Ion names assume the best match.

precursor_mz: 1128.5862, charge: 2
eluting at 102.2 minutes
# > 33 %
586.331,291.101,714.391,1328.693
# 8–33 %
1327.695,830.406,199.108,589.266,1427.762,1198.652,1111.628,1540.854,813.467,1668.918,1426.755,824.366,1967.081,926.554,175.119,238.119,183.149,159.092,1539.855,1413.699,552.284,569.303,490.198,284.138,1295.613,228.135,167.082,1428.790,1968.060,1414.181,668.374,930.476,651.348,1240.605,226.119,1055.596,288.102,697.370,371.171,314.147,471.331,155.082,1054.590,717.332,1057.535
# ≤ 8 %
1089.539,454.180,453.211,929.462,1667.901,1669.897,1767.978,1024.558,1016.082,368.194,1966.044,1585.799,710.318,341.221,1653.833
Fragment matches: y1 = 175.119, y5 = 586.331, y7 = 813.467, y8 = 926.554, y13++ = 714.391, b3 = 371.171, y5-NH3 = 569.303, b2-H2O = 167.082, b15-NH3 = 1653.833, LIN internal = 341.221, imm. W = 159.092
Match: SPWIETDIGYPALINKEGPR (0.90)
Mods: none | Formula: C103H158N26O31 | Calculated mass: 2255.1586 Da | Error: -0.3 ppm | Intensity explained: 26% | Cleavages seen: 6 of 19 | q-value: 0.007 | Neutral mass: 2255.158 Da

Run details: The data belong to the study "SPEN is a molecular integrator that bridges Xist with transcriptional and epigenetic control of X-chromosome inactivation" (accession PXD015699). The origin of the sample is Mus musculus. Sample conditions: material: nuclear extract; extract: GFP-trap immunoprecipitate. The digest was prepared with trypsin. MS2 spectra: HCD, acquired on Q Exactive HF-X.